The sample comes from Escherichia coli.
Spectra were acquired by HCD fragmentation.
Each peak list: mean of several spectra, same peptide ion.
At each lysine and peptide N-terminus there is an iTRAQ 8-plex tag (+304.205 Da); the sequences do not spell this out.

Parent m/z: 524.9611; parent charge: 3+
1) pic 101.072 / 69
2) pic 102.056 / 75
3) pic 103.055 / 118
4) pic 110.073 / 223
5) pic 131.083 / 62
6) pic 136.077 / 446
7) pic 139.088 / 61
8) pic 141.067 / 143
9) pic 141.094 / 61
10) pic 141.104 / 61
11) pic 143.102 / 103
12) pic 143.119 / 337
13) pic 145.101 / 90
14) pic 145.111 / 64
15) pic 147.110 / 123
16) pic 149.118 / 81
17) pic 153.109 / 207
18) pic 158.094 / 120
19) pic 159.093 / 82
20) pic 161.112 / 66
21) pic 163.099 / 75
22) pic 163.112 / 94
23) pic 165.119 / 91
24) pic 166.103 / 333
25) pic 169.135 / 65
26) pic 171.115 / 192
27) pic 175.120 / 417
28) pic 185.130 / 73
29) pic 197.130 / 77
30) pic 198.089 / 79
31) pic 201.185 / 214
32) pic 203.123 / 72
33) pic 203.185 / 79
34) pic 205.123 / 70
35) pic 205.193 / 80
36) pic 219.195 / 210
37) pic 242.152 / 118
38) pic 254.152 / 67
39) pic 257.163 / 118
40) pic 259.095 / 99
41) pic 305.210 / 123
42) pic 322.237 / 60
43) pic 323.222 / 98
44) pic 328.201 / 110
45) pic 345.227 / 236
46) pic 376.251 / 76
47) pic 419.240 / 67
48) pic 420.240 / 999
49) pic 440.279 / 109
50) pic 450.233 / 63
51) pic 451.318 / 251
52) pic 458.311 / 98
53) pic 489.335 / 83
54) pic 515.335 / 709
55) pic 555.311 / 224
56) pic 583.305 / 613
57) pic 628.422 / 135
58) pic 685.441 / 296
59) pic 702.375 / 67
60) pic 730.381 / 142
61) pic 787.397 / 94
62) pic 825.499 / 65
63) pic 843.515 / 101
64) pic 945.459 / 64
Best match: DYFGTGLGIAVR (prob. 0.99)
Formula: C65[13C]7H113N18[15N]O20
Theoretical neutral mass: 1571.8614 Da
Backbone bonds with an ion: 10 of 11
From protein: Putative ABC transporter arginine-binding protein 2 (artI, P30859)
Residues: 199-210
Order not shown by the fragments: A10-V11
Assigned peaks:
175.120  y1 +R
345.227  y3 +AV
458.311  y4 +I
515.335  y5 +G
628.422  y6 +L
685.441  y7 +G
843.515  y9 +GT
420.240  b1 +D
583.305  b2 +Y
730.381  b3 +F
787.397  b4 +G
945.459  b6 +TG
158.094  y1-NH3
257.163  y2-NH3
328.201  y3-NH3
825.499  y9-H2O
555.311  a2
702.375  a3
143.119  GL-CO internal
171.115  GL internal
185.130  IA internal
242.152  GIA internal
136.077  immonium Y
305.210  whole tag